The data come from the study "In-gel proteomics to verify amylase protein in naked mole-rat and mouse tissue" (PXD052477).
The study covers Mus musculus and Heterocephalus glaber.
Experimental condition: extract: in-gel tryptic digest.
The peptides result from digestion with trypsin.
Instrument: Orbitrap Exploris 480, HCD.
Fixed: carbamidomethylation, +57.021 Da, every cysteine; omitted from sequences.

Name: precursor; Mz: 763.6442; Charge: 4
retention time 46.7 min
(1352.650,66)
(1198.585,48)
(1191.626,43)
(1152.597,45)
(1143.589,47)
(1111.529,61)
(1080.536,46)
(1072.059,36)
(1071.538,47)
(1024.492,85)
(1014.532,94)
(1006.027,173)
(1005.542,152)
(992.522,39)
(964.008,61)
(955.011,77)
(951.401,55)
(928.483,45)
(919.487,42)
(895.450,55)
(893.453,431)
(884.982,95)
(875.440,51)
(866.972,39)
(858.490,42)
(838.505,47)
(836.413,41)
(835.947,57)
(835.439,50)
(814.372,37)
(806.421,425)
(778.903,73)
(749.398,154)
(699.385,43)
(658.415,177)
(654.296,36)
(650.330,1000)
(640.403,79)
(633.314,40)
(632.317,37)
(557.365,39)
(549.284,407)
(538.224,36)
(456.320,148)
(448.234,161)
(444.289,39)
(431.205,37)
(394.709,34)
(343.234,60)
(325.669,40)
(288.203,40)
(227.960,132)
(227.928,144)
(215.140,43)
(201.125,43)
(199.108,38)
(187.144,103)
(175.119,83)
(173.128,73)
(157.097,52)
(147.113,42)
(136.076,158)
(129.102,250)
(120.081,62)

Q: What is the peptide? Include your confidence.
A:
- TLKLTTPTYGDLN(+0.98)HLVSATMSGVTTCLR | 95%

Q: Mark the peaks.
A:
m/z 175.119: y1
m/z 288.203: y2
m/z 448.234: y3
m/z 549.284: y4
m/z 650.330: y5
m/z 325.669: y5^2
m/z 749.398: y6
m/z 806.421: y7
m/z 893.453: y8
m/z 1024.492: y9
m/z 215.140: b2
m/z 343.234: b3
m/z 456.320: b4
m/z 557.365: b5
m/z 658.415: b6
m/z 1191.626: b11
m/z 778.903: b14^2
m/z 835.439: b15^2
m/z 884.982: b16^2
m/z 964.008: b18^2
m/z 1014.532: b19^2
m/z 431.205: y3-17
m/z 632.317: y5-18
m/z 394.709: y7-18^2
m/z 875.440: y8-18
m/z 640.403: b6-18
m/z 838.505: b8-18
m/z 919.487: b17-18^2
m/z 955.011: b18-18^2
m/z 1006.027: b19-17^2
m/z 1071.538: b20-17^2
m/z 187.144: a2
m/z 129.102: int GV-28
m/z 157.097: int GV
m/z 173.128: int VT-28
m/z 199.108: int TP
m/z 201.125: int VT
m/z 136.076: imm. Y
m/z 835.947: b15^2 M+1

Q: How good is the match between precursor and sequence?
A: The computed m/z is 763.6427; the error is therefore +2.0 ppm.